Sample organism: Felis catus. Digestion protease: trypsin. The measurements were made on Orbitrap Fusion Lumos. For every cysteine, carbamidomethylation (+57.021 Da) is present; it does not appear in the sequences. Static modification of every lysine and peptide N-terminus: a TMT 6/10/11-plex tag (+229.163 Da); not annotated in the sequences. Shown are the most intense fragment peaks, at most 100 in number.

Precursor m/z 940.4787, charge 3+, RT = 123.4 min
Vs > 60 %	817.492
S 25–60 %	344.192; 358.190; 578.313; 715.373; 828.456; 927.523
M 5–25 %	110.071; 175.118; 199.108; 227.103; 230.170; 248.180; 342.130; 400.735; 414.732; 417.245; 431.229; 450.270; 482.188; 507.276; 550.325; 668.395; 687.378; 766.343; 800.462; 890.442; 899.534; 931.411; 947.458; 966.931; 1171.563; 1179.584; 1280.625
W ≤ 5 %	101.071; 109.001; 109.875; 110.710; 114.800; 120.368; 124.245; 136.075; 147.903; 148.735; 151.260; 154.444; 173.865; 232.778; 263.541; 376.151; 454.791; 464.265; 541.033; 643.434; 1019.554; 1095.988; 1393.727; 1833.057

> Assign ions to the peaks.
110.071 H immonium | 136.075 Y immonium | 175.118 y1 | 199.108 PE-CO internal | 227.103 PE internal | 230.170 cleaved tag | 342.130 PED internal | 358.190 b4++ | 400.735 y7-NH3++ | 414.732 b5++ | 431.229 PGIY internal | 464.265 b6++ | 507.276 b2 | 578.313 b3 | 687.378 a4 | 715.373 b4 | 800.462 y7-NH3 | 817.492 y7 | 828.456 b5 | 899.534 a6 | 927.523 b6 | 1019.554 y9 | 1179.584 y10 | 1280.625 y11

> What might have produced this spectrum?
YNAHLVPEDGTLTCSDPGIYVLR [firm, 99%]

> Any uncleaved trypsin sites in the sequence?
The peptide contains none.

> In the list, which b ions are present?
b2, b3, b4, b5 and b6.

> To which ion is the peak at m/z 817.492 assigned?
The peak at m/z 817.492 is y7: the last 7 residues (PGIYVLR), charge 1+.

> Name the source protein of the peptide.
SEC14 like lipid binding 2 (SEC14L2, A0ABI7YFI6), residues 424 to 446.